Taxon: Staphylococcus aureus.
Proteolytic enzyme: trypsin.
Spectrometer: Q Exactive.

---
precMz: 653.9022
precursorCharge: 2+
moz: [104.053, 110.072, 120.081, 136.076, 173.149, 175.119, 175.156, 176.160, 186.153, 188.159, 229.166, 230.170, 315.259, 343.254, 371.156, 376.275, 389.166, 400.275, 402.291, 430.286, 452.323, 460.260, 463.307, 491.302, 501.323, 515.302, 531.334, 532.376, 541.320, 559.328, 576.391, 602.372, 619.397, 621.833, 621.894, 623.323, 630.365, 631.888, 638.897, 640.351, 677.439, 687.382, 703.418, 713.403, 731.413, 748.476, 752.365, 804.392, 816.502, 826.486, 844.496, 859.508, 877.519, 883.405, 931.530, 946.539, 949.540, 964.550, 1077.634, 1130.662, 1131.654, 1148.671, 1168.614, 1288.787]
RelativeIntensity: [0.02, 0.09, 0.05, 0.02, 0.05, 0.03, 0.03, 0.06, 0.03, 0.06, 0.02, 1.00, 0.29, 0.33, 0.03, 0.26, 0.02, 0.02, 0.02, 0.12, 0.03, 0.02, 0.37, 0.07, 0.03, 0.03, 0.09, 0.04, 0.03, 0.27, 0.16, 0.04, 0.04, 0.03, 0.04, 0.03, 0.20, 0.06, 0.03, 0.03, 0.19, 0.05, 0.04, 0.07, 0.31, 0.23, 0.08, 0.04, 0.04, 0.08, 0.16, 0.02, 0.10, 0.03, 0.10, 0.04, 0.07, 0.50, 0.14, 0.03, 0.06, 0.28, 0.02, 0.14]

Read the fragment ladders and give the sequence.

With m/z 653.9022 and charge 2+, the precursor has a neutral mass of 1305.790 Da.

Take water plus a proton (19.018) as the start and read the y series from the C-terminus:
y1 376.275: +357.257 = K(+229.16)
y2 463.307: +87.032 = S
y3 576.391: +113.084 = L/I
y4 677.439: +101.048 = T
y5 748.476: +71.037 = A
y6 877.519: +129.043 = E
y7 964.550: +87.031 = S
Taking the last y ion from MH+ leaves 342.25 = L/I with the terminal +229.16

The b series is read from the N-terminus and starts from a proton (1.007):
b1 343.254: +342.247 = L/I with the terminal +229.16
b2 430.286: +87.032 = S
b3 559.328: +129.042 = E
b4 630.365: +71.037 = A
b5 731.413: +101.048 = T
b6 844.496: +113.083 = L/I
b7 931.530: +87.034 = S
From the last b ion up to MH+ less water: 357.26 = K(+229.16)

We match the spectrum to (tmt)-ISEATISK(tmt), calculated mass 1305.791 Da. The mass differences alone cannot distinguish L from I.

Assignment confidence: near certain, 99%
Peak annotations:
- 230.17: cleaved tag
- 315.26: a1
- 343.25: b1
- 376.28: y1
- 389.17: int SEAT
- 402.29: a2
- 430.29: b2
- 463.31: y2
- 531.33: a3
- 541.32: b3-H2O
- 559.33: b3
- 576.39: y3
- 602.37: a4
- 630.37: b4
- 677.44: y4
- 703.42: a5
- 713.40: b5-H2O
- 731.41: b5
- 748.48: y5
- 816.50: a6
- 826.49: b6-H2O
- 844.50: b6
- 859.51: y6-H2O
- 877.52: y6
- 931.53: b7
- 946.54: y7-H2O
- 964.55: y7